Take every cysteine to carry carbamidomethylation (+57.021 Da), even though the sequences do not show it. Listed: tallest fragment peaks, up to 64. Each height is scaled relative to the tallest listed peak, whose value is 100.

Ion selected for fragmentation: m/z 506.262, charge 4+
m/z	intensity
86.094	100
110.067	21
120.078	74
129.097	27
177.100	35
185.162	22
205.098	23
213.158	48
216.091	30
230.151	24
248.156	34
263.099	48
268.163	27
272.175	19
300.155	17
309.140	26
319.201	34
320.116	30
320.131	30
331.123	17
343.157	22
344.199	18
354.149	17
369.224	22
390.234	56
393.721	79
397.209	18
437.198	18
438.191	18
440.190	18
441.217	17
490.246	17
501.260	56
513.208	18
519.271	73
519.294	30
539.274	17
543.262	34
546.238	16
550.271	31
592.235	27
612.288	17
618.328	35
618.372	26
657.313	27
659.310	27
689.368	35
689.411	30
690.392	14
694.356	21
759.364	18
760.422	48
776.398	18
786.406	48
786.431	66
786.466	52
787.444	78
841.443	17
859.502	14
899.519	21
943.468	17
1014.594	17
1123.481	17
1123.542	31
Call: LVSQDNFGFDLPAVEAATK - high, 90%
PTMs: none
Explained intensity: 42%
Bonds covered: 9 of 18
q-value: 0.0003
Organism: Homo sapiens
Precursor neutral mass: 2021.019 Da
Order not shown by the fragments: L1-V2, S3-N6, F7-D10, A13-V14, T18-K19
Assigned peaks:
86.09,imm(L/I)
120.08,imm(F)
185.16,a2+
213.16,b2+
230.15,y2-H2O+
248.16,y2+
268.16,int(PAV)
300.16,int(AVE)
319.20,y3+
331.12,int(SQD)
390.23,y4+
393.72,y8++
397.21,int(DLPA)
501.26,y5-H2O+
519.27,y5+
657.31,b6+
689.37,y7+
786.43,y8+
899.52,y9+
1123.48,b10+

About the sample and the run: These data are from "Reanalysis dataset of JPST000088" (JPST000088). Sample organism: Homo sapiens. Digest: trypsin. Instrument | TripleTOF 5600.